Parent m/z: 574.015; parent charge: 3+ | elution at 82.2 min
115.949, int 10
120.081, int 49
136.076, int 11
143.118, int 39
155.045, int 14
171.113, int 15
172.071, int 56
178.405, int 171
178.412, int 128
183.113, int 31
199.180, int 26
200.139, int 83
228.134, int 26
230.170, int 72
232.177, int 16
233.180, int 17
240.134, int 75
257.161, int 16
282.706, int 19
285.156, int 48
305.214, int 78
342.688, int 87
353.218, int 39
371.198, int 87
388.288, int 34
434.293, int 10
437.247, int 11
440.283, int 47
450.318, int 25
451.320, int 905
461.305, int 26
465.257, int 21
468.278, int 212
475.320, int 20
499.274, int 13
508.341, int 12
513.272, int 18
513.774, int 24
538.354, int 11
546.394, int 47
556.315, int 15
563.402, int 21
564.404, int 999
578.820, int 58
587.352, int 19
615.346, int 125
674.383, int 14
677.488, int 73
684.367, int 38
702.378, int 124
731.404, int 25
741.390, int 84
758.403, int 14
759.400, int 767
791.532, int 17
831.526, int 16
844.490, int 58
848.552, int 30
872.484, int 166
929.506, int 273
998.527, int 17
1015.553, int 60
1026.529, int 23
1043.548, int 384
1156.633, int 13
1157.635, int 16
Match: [+304.2071]-YFSGLGNIIK[+304.2071], secure
Modified residues: a TMTpro tag on the N-terminus and a TMTpro tag on K10
Elemental formula: C69[13C]14H132N14[15N]4O20
Theoretical neutral mass: 1719.0216 Da
Protein: Endonuclease 8-like 2 (NEIL2, Q969S2)
Taxon: Homo sapiens
Observed mass: 1719.023 Da
Interpreted peaks: 120.081 -> immonium F | 136.076 -> immonium Y | 143.118 -> int. GL-CO | 171.113 -> int. GL | 172.071 -> int. GN | 200.139 -> int. NI-CO | 228.134 -> int. NI | 282.706 -> y2++ | 285.156 -> int. LGN | 305.214 -> whole tag | 434.293 -> y1-NH3 | 440.283 -> a1 | 451.320 -> y1 | 468.278 -> b1 | 546.394 -> y2-H2O | 564.404 -> y2 | 587.352 -> a2 | 615.346 -> b2 | 674.383 -> a3 | 677.488 -> y3 | 684.367 -> b3-H2O | 702.378 -> b3 | 731.404 -> a4 | 741.390 -> b4-H2O | 759.400 -> b4 | 791.532 -> y4 | 831.526 -> y5-NH3 | 844.490 -> a5 | 848.552 -> y5 | 872.484 -> b5 | 929.506 -> b6 | 1015.553 -> a7 | 1026.529 -> b7-NH3 | 1043.548 -> b7 | 1156.633 -> b8 | 1157.635 -> b8 isotope

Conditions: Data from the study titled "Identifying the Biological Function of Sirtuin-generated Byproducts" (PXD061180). The material is from Homo sapiens. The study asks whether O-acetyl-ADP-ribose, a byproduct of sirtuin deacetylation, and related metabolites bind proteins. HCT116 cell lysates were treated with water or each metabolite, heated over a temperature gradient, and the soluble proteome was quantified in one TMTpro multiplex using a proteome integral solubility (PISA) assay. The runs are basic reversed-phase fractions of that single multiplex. Sample conditions: strain: HCT116; material: cell lysate; extract: soluble fraction after 48-58 °C heat gradient; multiplexed treatments: water control, O-acetyl-ADP-ribose, ADP-ribose, nicotinamide, NAD, AMP (1 mM each). Digest: trypsin. Note that the data were acquired on Orbitrap Fusion Lumos with HCD fragmentation.